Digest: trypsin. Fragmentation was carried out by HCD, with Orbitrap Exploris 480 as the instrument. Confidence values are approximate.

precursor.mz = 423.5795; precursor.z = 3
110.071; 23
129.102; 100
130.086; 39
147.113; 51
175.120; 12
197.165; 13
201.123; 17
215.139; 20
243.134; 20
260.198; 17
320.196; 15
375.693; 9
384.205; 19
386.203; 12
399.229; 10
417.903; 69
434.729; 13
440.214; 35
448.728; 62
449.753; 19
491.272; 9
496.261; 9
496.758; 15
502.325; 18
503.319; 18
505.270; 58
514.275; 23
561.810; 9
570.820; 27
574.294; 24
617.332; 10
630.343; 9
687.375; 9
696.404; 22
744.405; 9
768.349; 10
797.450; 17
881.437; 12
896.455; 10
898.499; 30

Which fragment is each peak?
110.071: imm H
129.102: y1-H2O
130.086: y1-NH3
147.113: y1
215.139: internal LE-CO
243.134: internal LE
260.198: y2
320.196: y5(2+)
375.693: b7-NH3(2+)
384.205: b7(2+)
399.229: y7(2+)
417.903: parent-NH3(3+)
440.214: b8-NH3(2+)
448.728: b8(2+)
449.753: y8(2+)
496.261: b9-H2O(2+)
496.758: b9-NH3(2+)
502.325: y4
505.270: b9(2+)
514.275: y9(2+)
561.810: b10(2+)
570.820: y10(2+)
630.343: b6
696.404: y6
797.450: y7
896.455: b8
898.499: y8

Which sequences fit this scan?
KLETTGHEILK, probability 0.99
Likely also present: TGLNDAVR, 2+, precursor 423.23. Ions: y1 175.120, b4 386.203, y5 574.294, y6 687.375, y7 744.405